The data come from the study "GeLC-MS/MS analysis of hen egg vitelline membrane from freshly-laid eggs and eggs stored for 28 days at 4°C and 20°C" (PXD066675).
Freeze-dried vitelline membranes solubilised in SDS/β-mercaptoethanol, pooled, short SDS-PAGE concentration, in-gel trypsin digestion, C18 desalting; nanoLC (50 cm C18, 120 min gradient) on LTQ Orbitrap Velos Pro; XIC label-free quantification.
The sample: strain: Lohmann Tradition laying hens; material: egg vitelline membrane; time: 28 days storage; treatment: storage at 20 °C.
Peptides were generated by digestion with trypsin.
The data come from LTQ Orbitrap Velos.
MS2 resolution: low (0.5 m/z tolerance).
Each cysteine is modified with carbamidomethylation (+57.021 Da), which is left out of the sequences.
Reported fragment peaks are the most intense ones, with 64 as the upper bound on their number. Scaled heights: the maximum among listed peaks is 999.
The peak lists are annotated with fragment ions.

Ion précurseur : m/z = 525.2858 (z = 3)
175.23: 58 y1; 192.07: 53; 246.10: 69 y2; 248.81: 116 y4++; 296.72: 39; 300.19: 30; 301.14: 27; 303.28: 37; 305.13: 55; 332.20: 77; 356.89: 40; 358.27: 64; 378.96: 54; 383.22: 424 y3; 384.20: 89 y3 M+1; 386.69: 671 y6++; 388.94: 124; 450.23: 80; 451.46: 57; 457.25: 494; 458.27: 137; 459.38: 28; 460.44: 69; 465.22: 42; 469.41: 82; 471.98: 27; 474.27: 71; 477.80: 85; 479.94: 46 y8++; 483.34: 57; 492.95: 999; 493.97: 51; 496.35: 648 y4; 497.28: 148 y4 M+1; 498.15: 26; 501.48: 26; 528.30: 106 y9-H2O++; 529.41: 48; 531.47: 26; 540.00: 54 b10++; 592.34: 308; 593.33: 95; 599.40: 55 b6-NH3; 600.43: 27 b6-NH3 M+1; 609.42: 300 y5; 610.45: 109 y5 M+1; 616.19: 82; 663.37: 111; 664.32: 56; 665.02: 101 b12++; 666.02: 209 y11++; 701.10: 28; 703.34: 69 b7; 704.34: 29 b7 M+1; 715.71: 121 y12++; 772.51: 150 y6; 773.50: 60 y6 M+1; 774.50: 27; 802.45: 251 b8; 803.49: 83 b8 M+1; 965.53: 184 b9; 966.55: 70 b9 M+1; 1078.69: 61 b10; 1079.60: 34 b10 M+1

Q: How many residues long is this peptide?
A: 14 residues long.

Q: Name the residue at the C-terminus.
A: Residue: arginine (R).

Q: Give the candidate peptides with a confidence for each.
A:
1. GSVTRDSVYILHAR	high, 99%

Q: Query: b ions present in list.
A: b7, b8, b9, b10 and b12.